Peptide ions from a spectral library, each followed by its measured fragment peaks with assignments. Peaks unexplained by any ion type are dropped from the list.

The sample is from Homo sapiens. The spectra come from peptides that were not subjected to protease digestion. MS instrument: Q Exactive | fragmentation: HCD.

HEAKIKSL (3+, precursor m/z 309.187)
84.04 47 (E-H2O immonium)
84.08 312 (K-NH3 immonium)
86.10 999 (L/I immonium)
102.06 45 (E immonium)
110.07 324 (H immonium)
132.10 111 (y1)
239.11 55 (a2)
242.19 59 (int KI)
249.10 50 (b2-H2O)
267.11 227 (b2)
303.51 38 (precursor-NH3(3+))
320.14 100 (b3-H2O)
338.15 74 (b3)
347.23 93 (y3)
354.21 152 (b6(2+))
397.73 52 (b7(2+))
442.26 41 (int EAKI)
460.31 49 (y4)
466.24 49 (b4)
561.31 40 (b5-H2O)
Match probability: 0.99

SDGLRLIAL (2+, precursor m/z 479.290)
86.10 999 (L/I immonium)
132.10 705 (y1)
175.07 182 (a2)
185.13 50 (y2-H2O)
203.07 217 (b2)
203.14 473 (y2)
260.09 56 (b3)
529.27 97 (b5)
585.41 83 (y5)
614.36 52 (a6)
642.35 247 (b6)
727.45 166 (a7)
755.43 292 (b7)
755.52 192 (y7)
798.48 93 (a8)
826.48 367 (b8)
870.54 53 (y8)
Match probability: 0.99